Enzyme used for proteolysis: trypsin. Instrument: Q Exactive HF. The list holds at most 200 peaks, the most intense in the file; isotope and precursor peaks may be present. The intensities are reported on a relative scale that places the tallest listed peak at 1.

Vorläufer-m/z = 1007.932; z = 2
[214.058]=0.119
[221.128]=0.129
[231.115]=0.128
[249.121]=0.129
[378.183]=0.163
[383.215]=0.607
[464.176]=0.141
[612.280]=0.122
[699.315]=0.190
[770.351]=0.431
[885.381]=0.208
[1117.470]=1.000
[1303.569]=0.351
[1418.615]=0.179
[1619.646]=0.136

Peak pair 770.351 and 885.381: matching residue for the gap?
The spacing of 115.030 matches aspartate (D), whose residue mass is 115.027.

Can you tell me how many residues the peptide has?
A total of 19 residues.

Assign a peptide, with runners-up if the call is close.
FTFSNDSVTMDASGGDHAR, 99%

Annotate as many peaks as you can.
[(221.128, "a2"), (231.115, "b2-H2O"), (249.121, "b2"), (378.183, "b3-H2O"), (383.215, "y3"), (464.176, "FSND internal"), (612.280, "y6"), (699.315, "y7"), (770.351, "y8"), (885.381, "y9"), (1117.470, "y11"), (1303.569, "y13"), (1619.646, "y16")]

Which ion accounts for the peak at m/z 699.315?
Assignment for m/z 699.315: y7, i.e. the last 7 residues (SGGDHAR), charge 1+.

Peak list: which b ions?
b2.

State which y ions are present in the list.
y3, y6, y7, y8, y9, y11, y13 and y16.

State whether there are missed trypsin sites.
No missed sites.